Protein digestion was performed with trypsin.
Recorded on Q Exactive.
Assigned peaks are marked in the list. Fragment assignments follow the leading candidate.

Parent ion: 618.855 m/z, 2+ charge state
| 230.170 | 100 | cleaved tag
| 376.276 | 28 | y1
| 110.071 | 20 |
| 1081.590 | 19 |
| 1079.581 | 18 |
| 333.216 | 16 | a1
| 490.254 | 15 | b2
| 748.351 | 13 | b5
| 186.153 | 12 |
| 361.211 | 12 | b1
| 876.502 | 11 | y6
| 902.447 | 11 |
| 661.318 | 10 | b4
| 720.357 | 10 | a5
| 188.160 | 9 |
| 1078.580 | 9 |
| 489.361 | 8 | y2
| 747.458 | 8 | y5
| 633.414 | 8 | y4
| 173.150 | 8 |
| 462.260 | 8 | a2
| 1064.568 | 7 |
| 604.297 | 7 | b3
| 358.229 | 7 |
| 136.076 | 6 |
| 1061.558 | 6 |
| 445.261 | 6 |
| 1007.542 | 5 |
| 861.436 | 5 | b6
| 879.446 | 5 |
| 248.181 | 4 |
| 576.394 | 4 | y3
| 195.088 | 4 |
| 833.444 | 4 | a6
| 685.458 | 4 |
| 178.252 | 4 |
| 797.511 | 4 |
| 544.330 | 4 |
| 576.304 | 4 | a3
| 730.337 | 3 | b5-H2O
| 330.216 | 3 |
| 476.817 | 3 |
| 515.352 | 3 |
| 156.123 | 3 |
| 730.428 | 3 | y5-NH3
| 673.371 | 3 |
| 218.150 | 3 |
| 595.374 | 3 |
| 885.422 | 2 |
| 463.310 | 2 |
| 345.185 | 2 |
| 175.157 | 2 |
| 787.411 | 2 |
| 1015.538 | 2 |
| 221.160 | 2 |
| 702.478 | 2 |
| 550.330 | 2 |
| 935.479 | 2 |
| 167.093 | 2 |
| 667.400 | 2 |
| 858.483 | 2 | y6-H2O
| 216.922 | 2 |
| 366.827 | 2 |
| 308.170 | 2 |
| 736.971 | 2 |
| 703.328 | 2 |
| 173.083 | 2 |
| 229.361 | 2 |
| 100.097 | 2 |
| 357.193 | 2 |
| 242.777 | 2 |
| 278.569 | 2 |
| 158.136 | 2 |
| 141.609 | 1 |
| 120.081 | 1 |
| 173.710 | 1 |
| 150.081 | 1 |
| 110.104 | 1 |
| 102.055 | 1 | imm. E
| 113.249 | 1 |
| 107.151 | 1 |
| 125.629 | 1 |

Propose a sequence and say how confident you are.
[+229.1629]-MENGSLK[+229.1629] (very high)

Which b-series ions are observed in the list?
b1, b2, b3, b4, b5 and b6.

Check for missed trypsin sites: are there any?
Missed cleavages: none.

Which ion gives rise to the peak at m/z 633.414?
Ion y4 is the peak at m/z 633.414: the last 4 residues (GSLK), charge 1+.

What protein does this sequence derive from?
Cytospin-B (SPECC1, Q5M775), residues 549 to 555.